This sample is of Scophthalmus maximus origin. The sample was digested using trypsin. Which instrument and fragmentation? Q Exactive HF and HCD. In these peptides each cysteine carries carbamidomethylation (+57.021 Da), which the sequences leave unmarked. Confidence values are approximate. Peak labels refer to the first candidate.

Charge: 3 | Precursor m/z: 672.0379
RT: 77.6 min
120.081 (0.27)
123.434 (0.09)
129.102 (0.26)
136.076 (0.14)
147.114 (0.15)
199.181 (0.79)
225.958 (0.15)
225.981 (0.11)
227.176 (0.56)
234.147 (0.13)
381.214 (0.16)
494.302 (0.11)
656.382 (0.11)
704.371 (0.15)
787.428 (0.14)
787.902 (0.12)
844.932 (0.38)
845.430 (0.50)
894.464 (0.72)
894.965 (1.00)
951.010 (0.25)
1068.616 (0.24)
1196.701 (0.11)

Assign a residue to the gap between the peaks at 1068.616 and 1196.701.
That is a gap of 128.085, so it matches lysine (K) (residue mass 128.095).

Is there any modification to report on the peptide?
No modifications to list.

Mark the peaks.
147.114: y(1)
234.147: y(2)
381.214: y(3)
494.302: y(4)
1068.616: y(9)
1196.701: y(10)
656.382: y(11)++
787.428: y(13)++
844.932: y(14)++
894.464: y(15)++
951.010: y(16)++
227.176: b(2)
129.102: y(1)-H2O
199.181: a(2)
120.081: immonium F
136.076: immonium Y
845.430: y(14)++ iso1
894.965: y(15)++ iso1

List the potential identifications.
ILVDFDDKGYLLQIFSK (99%)

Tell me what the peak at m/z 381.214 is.
The peak at m/z 381.214 is y(3): the last 3 residues (FSK), charge 1+.